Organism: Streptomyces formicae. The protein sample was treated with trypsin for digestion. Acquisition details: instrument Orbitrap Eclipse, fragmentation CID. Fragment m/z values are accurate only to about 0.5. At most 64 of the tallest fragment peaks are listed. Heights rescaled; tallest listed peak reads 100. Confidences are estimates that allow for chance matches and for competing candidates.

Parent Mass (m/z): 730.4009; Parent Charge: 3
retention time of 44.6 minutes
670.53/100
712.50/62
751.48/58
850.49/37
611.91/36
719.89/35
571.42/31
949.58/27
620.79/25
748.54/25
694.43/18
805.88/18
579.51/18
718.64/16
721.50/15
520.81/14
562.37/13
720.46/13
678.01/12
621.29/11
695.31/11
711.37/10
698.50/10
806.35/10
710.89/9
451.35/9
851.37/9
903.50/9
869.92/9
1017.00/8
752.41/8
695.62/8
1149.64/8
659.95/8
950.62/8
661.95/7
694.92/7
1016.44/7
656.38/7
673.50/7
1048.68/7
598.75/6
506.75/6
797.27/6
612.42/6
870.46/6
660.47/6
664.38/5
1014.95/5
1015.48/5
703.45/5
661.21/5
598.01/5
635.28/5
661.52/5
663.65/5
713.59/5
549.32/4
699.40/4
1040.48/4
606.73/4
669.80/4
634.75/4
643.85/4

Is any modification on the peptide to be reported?
Yes. On the peptide: a TMTpro tag on the N-terminus and a TMTpro tag on K16.

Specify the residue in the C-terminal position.
Lysine (K).

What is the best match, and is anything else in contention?
[TMTpro]-QGGNNAGHTVVVGDQK[TMTpro] (confident, 99%)

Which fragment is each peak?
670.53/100 [b11^2]
712.50/62 [unassigned]
751.48/58 [y4]
850.49/37 [y5]
611.91/36 [b10-18^2]
719.89/35 [b12^2]
571.42/31 [b9^2]
949.58/27 [y6]
620.79/25 [b10^2]
748.54/25 [b13^2]
694.43/18 [y3]
805.88/18 [b14^2]
579.51/18 [y2]
718.64/16 [unassigned]
721.50/15 [unassigned]
520.81/14 [b8^2]
562.37/13 [y2-17 or b9-18^2]
720.46/13 [unassigned]
678.01/12 [unassigned]
621.29/11 [unassigned]
695.31/11 [unassigned]
711.37/10 [unassigned]
698.50/10 [unassigned]
806.35/10 [unassigned]
710.89/9 [b12-18^2]
451.35/9 [y1]
851.37/9 [y5 M+1]
903.50/9 [b7]
869.92/9 [b15^2]
1017.00/8 [unassigned]
752.41/8 [y4 M+1]
695.62/8 [unassigned]
1149.64/8 [y8]
659.95/8 [unassigned]
950.62/8 [y6 M+1]
661.95/7 [unassigned]
694.92/7 [unassigned]
1016.44/7 [unassigned]
656.38/7 [unassigned]
673.50/7 [unassigned]
1048.68/7 [y7]
598.75/6 [unassigned]
506.75/6 [unassigned]
797.27/6 [unassigned]
612.42/6 [unassigned]
870.46/6 [unassigned]
660.47/6 [unassigned]
664.38/5 [unassigned]
1014.95/5 [unassigned]
1015.48/5 [unassigned]
703.45/5 [unassigned]
661.21/5 [unassigned]
598.01/5 [unassigned]
635.28/5 [unassigned]
661.52/5 [unassigned]
663.65/5 [unassigned]
713.59/5 [unassigned]
549.32/4 [unassigned]
699.40/4 [unassigned]
1040.48/4 [b8]
606.73/4 [unassigned]
669.80/4 [unassigned]
634.75/4 [unassigned]
643.85/4 [y9^2]